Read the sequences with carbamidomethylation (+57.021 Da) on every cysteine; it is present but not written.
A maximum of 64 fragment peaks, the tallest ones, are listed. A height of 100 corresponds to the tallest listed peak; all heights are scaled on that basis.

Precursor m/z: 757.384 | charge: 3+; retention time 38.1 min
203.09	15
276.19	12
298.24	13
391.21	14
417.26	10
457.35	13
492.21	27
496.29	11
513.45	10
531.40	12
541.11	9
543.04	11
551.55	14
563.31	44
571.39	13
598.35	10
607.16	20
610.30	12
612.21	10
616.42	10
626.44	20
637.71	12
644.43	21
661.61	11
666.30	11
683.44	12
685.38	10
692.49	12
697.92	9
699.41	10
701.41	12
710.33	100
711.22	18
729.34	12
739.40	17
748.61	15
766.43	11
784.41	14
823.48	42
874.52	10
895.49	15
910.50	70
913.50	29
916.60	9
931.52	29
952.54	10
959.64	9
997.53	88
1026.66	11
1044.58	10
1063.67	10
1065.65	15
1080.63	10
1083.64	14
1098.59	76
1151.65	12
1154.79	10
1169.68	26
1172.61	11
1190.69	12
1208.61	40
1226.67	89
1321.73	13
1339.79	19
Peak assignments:
276.19  y2
391.21  y3
492.21  y4
563.31  y5
710.33  y6
823.48  y7
910.50  y8
997.53  y9
1098.59  y10
1169.68  y11
1226.67  y12
1339.79  y13
203.09  b2
417.26  b4
531.40  b5
644.43  b6
701.41  b7
931.52  b9
1044.58  b10
551.55  b11++
1172.61  b12
637.71  b13++
1151.65  y11-H2O
1321.73  y13-H2O
298.24  b3-H2O
626.44  b6-H2O
683.44  b7-H2O
784.41  b8-H2O
913.50  b9-H2O
1083.64  b11-H2O
616.42  a6
711.22  y6 iso1
ID: TTITNLGTELGATSSIFATDEK, probability 0.99
Modifications: none | Molecular formula: C97H160N24O38 | Bond coverage: 17 of 21 | Order not fixed by the main ion series: I3-T4, T8-E9, E21-K22

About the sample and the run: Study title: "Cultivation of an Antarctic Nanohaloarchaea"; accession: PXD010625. Experimental condition: run type: fraction series; organism: Candidatus Nanohaloarchaeum antarcticus with Halorubrum lacusprofundi (enrichment co-culture); material: cells (whole cell protein extract); extract: SDS-PAGE gel slice, in-gel trypsin digest; fraction: gel slice 95-175 kDa. The digest was prepared with trypsin. The data come from Orbitrap Fusion Lumos. The fragment scans are low resolution (about ±0.5 m/z).